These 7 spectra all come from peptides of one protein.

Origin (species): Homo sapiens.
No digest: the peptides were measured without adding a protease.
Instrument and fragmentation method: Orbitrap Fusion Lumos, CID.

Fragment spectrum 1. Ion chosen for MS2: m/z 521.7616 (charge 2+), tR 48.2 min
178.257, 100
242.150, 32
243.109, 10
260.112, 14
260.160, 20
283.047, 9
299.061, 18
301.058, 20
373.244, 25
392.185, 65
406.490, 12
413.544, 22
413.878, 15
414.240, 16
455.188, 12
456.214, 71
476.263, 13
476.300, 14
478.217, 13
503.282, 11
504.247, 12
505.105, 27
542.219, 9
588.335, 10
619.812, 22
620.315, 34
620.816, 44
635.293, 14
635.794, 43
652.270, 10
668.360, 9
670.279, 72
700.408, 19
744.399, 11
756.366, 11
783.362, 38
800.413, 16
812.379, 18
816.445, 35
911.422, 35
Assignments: y(2)+ +QL 260.160; y(3)+ +L 373.244; y(5)+ +SQ 588.335; y(7)+ +PD 800.413; b(2)+ +NQ 243.109; b(4)+ +PD 455.188; b(5)+ +S 542.219; b(6)+ +Q 670.279; b(7)+ +L 783.362; b(8)+ +Q 911.422; y(2)-H2O+ 242.150; b(6)-H2O+ 652.270
Interpretation: NQPDSQLQL (prob. 99%)

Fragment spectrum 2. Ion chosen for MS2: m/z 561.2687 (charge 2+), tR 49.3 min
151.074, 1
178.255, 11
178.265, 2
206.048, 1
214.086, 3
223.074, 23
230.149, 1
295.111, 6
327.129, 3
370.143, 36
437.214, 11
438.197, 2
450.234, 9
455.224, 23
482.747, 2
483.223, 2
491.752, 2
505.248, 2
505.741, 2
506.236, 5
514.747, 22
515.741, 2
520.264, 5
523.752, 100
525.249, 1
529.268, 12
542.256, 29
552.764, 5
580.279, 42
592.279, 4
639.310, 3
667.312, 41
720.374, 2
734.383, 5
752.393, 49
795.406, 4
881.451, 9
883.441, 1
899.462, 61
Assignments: y(2)+ +M[Oxidation]G 223.074; y(3)+ +F 370.143; y(4)+ +L 483.223; y(5)+ +P 580.279; y(6)+ +S 667.312; y(7)+ +K 795.406; b(3)+ +[Gln->pyro-Glu]-QNT 327.129; b(4)+ +K 455.224; b(5)+ +S 542.256; b(6)+ +P 639.310; b(7)+ +L 752.393; b(8)+ +F 899.462; b(8)++ 450.234; b(9)++ +M[Oxidation] 523.752; b(4)-H2O+ 437.214; b(4)-NH3+ 438.197; b(7)-H2O+ 734.383; b(8)-H2O+ 881.451; b(9)-H2O++ 514.747; precursor-CH4SO++ 529.268; int TK 230.149; int FM[Oxidation] 295.111; int PLFM[Oxidation] 505.248
Interpretation: [Gln->pyro-Glu]-QNTKSPLFM[Oxidation]G (prob. 99%)

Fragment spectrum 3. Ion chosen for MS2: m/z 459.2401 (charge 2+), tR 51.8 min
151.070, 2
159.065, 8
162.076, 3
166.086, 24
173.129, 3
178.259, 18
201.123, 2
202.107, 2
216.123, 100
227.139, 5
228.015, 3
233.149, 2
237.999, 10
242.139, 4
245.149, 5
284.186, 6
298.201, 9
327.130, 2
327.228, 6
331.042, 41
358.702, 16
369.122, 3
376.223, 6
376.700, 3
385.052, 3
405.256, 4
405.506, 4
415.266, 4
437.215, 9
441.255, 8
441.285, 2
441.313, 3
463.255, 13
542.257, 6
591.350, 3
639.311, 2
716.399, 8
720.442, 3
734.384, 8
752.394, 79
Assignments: y(1)+ +F 166.086; y(3)+ +PL 376.223; y(4)+ +S 463.255; y(5)+ +K 591.350; b(3)+ +[Gln->pyro-Glu]-QNT 327.130; b(5)+ +KS 542.257; b(6)+ +P 639.311; b(7)+ +L 752.394; b(7)++ 376.700; b(4)-H2O+ 437.215; b(7)-H2O+ 734.384
Interpretation: [Gln->pyro-Glu]-QNTKSPLF (prob. 99%)

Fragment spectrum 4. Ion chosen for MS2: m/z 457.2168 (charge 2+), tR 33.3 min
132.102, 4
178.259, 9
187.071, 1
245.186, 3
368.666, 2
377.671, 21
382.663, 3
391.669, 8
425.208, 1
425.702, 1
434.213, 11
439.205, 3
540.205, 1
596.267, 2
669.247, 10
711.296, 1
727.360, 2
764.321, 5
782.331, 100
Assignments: y(1)+ +L 132.102; y(2)+ +I 245.186; y(6)+ 727.360; b(2)+ +AD 187.071; b(5)+ +THD 540.205; b(6)+ +E 669.247; b(7)+ +I 782.331; b(7)++ 391.669; b(7)-H2O+ 764.321; b(7)-H2O++ 382.663
Interpretation: ADTHDEIL (prob. 99%)

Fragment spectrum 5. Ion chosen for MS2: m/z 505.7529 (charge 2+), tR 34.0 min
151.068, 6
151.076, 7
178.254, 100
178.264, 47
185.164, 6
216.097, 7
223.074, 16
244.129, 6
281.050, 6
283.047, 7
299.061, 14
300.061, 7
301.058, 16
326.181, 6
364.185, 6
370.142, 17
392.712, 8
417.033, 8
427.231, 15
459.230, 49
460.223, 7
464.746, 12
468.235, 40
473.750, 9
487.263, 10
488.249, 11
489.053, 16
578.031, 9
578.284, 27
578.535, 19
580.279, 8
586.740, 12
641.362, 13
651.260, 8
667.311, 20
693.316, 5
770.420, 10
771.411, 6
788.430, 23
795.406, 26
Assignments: y(2)+ +M[Oxidation]G 223.074; y(3)+ +F 370.142; y(5)+ +PL 580.279; y(6)+ +S 667.311; y(7)+ +K 795.406; b(2)+ +NT 216.097; b(6)+ 641.362; b(7)+ +F 788.430; b(8)++ +M[Oxidation] 468.235; b(3)-H2O+ 326.181; b(7)-H2O+ 770.420; b(8)-H2O++ 459.230; precursor-CH4SO++ 473.750
Interpretation: NTKSPLFM[Oxidation]G (prob. 99%)

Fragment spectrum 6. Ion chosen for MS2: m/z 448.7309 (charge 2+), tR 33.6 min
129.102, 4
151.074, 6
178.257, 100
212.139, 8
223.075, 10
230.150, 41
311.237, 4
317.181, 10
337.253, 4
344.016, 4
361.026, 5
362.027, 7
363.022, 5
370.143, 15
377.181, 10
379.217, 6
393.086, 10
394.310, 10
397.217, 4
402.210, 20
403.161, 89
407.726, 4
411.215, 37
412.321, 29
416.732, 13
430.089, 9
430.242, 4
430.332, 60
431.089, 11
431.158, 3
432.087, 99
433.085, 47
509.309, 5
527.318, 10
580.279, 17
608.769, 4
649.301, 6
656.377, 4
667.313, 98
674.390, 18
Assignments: y(2)+ +M[Oxidation]G 223.075; y(3)+ +F 370.143; y(5)+ +PL 580.279; y(6)+ +S 667.313; b(2)+ +TK 230.150; b(3)+ +S 317.181; b(5)+ +PL 527.318; b(6)+ +F 674.390; b(7)++ +M[Oxidation] 411.215; y(6)-H2O+ 649.301; b(2)-H2O+ 212.139; b(5)-H2O+ 509.309; b(6)-H2O+ 656.377; b(7)-H2O++ 402.210; precursor-CH4SO++ 416.732
Interpretation: TKSPLFM[Oxidation]G (prob. 99%)

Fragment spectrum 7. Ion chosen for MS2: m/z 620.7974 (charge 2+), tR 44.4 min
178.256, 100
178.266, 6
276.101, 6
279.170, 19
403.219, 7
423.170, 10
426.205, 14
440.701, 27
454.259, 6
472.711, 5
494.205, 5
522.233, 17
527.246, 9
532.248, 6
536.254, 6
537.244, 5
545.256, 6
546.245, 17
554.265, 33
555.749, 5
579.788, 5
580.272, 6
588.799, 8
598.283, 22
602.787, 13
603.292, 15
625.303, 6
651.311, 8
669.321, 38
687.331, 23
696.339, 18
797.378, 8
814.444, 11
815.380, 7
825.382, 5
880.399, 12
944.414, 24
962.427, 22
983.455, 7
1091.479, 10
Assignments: y(2)+ +FL 279.170; y(3)+ +M[Oxidation] 426.205; y(5)+ +GA 554.265; y(6)+ +A 625.303; y(7)+ +A 696.339; y(8)+ +E 825.382; y(10)+ +GT 983.455; b(5)+ 545.256; b(7)+ +AA 687.331; b(10)+ +GAM[Oxidation] 962.427; b(5)-H2O+ 527.246; b(6)-H2O+ 598.283; b(7)-H2O+ 669.321; b(9)-H2O+ 797.378; b(10)-H2O+ 944.414; b(10)-H2O++ 472.711; b(11)-H2O+ 1091.479; b(11)-H2O++ 546.245; precursor-CH4SO++ 588.799; int GAM[Oxidation] 276.101; int GAM[Oxidation]F 423.170
Interpretation: EKGTEAAGAM[Oxidation]FL (prob. 99%)

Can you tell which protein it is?
Alpha-1-antitrypsin (SERPINA1, P01009).

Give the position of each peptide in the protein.
ADTHDEIL (94-101), NQPDSQLQL (128-136), EKGTEAAGAMFL (366-377), QNTKSPLF (401-408), QNTKSPLFMG (401-410), NTKSPLFMG (402-410), TKSPLFMG (403-410).

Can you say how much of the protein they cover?
The covered part amounts to 39 of 418 residues (9%).